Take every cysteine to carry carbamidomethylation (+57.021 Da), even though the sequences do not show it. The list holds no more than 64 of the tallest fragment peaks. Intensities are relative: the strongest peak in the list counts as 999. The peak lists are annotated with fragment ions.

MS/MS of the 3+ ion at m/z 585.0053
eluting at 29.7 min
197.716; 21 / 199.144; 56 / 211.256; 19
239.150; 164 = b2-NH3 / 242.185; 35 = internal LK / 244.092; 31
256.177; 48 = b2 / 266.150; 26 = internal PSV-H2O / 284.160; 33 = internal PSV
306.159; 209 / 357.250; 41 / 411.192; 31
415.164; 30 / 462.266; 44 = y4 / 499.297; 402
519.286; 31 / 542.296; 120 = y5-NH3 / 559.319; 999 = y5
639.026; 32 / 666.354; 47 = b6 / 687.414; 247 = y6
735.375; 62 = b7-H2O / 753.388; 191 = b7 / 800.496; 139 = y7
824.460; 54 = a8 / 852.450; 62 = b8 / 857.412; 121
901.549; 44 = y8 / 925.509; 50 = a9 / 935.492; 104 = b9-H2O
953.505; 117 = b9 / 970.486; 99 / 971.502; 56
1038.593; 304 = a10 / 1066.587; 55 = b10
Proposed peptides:
* VRPPSESVTLKPSVTR, very high
Elemental formula: C76H133N23O24; Calculated mass: 1751.9894 Da; Bonds covered: 8 of 15; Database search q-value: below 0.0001; Organism: Leishmania mexicana; Precursor neutral mass: 1751.994 Da

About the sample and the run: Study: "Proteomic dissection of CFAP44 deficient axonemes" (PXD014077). The sample analysed here came from Leishmania mexicana MHOM/GT/2001/U1103. Recorded for this sample: strain: MHOM/GT/2001/U1103 Cas9 T7; material: flagellar skeletons (axonemes) of promastigotes; genotype: parental (Cas9 T7); extract: detergent- and salt-insoluble flagellar skeleton fraction. Protein cleavage by trypsin. Acquired on Q Exactive with HCD.